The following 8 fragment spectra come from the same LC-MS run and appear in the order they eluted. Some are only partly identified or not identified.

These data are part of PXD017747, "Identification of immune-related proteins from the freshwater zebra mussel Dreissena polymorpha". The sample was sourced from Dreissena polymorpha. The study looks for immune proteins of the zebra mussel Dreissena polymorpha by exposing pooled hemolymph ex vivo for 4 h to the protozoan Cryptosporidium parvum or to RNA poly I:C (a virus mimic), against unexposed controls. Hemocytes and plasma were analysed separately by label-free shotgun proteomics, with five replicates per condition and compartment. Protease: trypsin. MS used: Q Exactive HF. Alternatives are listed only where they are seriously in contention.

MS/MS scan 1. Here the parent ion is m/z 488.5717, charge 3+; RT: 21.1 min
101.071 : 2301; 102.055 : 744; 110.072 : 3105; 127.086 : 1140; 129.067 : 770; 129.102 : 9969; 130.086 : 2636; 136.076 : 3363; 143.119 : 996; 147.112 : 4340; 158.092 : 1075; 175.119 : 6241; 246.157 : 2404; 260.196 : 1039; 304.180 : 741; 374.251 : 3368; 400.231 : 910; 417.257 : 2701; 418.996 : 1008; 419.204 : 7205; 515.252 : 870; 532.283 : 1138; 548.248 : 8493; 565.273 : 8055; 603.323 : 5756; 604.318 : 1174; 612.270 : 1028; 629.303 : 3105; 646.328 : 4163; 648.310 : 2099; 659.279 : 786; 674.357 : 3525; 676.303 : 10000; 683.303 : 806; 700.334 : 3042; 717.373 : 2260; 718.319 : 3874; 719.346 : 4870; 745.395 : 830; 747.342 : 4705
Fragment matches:
175.119	y1 +R
246.157	y2 +A
417.257	y3 +K[+43.0058]
532.283	y4 +D
646.328	y5 +N
717.373	y6 +A
304.180	b2 +RF
419.204	b3 +D
548.248	b4 +E
676.303	b5 +Q
747.342	b6 +A
158.092	y1-NH3
400.231	y3-NH3
515.252	y4-NH3
629.303	y5-NH3
700.334	y6-NH3
659.279	b5-NH3
648.310	a5
719.346	a6
101.071	immonium Q
102.055	immonium E
Match: RFDEQAANDK[+43.0058]AR 0.90
Molecular formula: C59H94N22O22
Theoretical neutral mass: 1462.6913 Da
Precursor mass error: +1.3 ppm
Share of listed intensity explained: 55%
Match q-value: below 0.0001

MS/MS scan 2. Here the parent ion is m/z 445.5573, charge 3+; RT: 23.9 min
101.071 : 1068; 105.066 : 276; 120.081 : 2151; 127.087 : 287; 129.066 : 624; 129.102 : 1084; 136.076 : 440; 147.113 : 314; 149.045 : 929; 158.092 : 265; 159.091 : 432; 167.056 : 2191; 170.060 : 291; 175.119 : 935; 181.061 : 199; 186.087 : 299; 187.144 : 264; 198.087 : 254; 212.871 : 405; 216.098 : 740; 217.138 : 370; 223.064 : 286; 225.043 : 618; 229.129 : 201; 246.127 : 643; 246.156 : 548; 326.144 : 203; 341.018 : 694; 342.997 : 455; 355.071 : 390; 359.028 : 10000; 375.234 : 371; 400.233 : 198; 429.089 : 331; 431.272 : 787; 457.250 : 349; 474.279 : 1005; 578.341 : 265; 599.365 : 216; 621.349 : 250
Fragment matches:
175.119	y1 +R
246.156	y2 +A
474.279	y4 +GK[+43.0058]
621.349	y5 +F
129.066	b2 +GA
216.098	b3 +S
158.092	y1-NH3
229.129	y2-NH3
400.233	y3-NH3
457.250	y4-NH3
198.087	b3-H2O
326.144	b4-H2O
101.071	a2
120.081	immonium F
Match: GASQAGQNFGK[+43.0058]AR 0.90
Molecular formula: C54H87N21O19
Theoretical neutral mass: 1333.6487 Da
Precursor mass error: +1.0 ppm
Share of listed intensity explained: 28%
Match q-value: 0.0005

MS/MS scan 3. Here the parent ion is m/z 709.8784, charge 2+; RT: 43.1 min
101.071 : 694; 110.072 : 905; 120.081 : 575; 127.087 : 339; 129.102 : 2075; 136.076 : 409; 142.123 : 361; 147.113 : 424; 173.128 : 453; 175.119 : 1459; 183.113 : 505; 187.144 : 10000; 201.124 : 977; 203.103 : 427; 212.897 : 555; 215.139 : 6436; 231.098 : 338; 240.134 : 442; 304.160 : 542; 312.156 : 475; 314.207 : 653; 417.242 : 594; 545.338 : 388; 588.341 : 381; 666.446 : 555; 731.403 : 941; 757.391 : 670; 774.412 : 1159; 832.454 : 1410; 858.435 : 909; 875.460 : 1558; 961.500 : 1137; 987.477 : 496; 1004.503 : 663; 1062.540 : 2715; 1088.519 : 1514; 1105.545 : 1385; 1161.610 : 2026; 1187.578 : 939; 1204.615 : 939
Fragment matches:
175.119	y1 +R
304.160	y2 +E
417.242	y3 +I
588.341	y4 +K[+43.0058]
774.412	y6 +GE
875.460	y7 +T
1004.503	y8 +E
1105.545	y9 +T
1204.615	y10 +V
215.139	b2 +TI
314.207	b3 +V
757.391	y6-NH3
858.435	y7-NH3
987.477	y8-NH3
1088.519	y9-NH3
1187.578	y10-NH3
187.144	a2
173.128	int(VT-CO)
183.113	int(VT-H2O)
201.124	int(VT)
203.103	int(TE-CO)
231.098	int(TE)
Match: TIVTETGEK[+43.0058]IER 0.80; or none of these 0.20

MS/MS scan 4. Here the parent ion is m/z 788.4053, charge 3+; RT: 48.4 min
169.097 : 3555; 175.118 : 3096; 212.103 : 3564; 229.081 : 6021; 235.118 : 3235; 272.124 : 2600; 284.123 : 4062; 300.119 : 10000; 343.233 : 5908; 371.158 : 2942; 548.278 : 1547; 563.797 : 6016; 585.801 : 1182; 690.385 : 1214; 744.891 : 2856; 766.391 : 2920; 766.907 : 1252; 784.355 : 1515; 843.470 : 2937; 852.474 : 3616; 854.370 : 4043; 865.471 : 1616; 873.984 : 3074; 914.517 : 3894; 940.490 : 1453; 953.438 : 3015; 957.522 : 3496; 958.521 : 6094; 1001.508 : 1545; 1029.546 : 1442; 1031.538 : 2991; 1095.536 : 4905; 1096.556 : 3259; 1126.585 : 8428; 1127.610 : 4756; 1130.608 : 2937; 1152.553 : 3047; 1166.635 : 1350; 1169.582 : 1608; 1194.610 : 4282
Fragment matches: -
Match: not identified

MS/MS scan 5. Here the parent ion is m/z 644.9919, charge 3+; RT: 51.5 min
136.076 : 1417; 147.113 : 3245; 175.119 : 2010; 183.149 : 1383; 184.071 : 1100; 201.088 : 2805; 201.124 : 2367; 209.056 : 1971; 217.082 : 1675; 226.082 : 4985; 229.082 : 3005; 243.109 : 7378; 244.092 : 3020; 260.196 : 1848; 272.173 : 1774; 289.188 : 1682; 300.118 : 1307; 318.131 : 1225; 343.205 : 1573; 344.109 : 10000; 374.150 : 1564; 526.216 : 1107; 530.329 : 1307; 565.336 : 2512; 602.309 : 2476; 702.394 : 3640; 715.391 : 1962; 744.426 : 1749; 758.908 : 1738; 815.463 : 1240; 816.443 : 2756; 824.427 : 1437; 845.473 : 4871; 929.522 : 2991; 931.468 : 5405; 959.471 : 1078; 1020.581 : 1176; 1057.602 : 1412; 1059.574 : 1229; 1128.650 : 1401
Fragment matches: -
Match: no reliable match

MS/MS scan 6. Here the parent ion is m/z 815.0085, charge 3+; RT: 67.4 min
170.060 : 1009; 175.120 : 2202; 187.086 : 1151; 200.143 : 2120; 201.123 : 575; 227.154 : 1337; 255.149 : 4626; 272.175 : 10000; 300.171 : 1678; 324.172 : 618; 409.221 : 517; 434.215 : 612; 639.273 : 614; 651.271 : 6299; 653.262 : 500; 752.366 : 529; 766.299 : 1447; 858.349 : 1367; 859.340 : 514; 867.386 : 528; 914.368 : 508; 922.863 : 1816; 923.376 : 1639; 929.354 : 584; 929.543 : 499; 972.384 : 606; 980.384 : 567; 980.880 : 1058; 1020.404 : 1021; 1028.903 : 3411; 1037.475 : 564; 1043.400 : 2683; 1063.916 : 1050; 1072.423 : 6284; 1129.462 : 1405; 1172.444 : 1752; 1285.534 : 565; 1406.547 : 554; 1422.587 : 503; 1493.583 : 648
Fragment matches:
175.120	y1 +R
434.215	y4 +MAG
651.271	y6 +GC[+57.0215]
766.299	y7 +D
929.354	y8 +Y
1043.400	y9 +N
1172.444	y10 +E
1285.534	y11 +L
1422.587	y12 +H
858.349	y15++ +AAE[+21.9819]
922.863	y16++ +E
980.384	y17++ +D
1028.903	y18++ +P
1072.423	y19++ +S
300.171	b2 +WI
914.368	y16-NH3++
1020.404	y18-NH3++
1063.916	y19-NH3++
272.175	a2
201.123	int(IS)
980.880	y17++ iso1
Match: WISPDEAAEHLENYDGC[+57.0215]MAGR, carrying a sodium ion in place of a proton (+21.982 Da) at an undetermined site 0.90

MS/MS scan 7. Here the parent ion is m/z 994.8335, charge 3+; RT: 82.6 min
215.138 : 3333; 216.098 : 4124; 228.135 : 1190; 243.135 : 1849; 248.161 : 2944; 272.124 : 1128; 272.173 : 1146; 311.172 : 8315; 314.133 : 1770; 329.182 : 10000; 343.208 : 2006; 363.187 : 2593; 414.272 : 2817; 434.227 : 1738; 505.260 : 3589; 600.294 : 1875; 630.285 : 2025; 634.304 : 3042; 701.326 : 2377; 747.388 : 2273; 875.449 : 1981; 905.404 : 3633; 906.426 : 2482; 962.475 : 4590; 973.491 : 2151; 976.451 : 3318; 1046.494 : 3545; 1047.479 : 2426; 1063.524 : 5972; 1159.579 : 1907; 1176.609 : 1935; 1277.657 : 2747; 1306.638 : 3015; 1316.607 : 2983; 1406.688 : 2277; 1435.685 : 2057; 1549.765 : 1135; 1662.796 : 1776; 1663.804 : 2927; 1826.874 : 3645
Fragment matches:
1046.494	y8
1159.579	y9 +L
1306.638	y10 +F
1435.685	y11 +E
1663.804	y13 +N[+0.9840]L
1826.874	y14 +Y
215.138	b2 +IT
329.182	b3 +N
905.404	y14-NH3++
311.172	b3-H2O
272.124	int(PSS)
Match: ITNIPSSLTNLYN[+0.9840]LEFLNC[+57.0215]FNNHIK as its M+2 isotope 0.75; or ITNIPSSLTN[+0.9840]LYNLEFLNC[+57.0215]FNNHIK as its M+2 isotope 0.10

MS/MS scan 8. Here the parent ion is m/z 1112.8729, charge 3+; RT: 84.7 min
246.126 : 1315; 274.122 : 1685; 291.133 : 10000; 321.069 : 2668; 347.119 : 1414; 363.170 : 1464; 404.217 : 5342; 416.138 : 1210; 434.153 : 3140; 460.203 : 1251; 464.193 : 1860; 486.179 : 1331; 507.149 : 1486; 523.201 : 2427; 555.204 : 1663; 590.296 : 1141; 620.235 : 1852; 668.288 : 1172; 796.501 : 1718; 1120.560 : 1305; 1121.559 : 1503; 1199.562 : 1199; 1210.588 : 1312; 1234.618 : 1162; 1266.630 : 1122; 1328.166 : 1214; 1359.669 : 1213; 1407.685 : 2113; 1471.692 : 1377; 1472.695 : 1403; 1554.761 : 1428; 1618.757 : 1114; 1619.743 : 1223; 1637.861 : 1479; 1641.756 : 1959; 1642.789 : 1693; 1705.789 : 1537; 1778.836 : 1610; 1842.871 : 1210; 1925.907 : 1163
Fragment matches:
1199.562	y11
1471.692	y15
1618.757	y16 +F
1705.789	y17 +S
1842.871	y18 +H
1210.588	y23++
1359.669	y26++ +GLQ
1407.685	y15-CH4SO
1554.761	y16-CH4SO
1925.907	y19-CH4SO
1472.695	y15 iso1
Match: IADGC[+57.0215]TGLQGFLIFHSFGGGTGSGFSSLLM[+15.9949]ER as its M+1 isotope 0.60; or none of these 0.40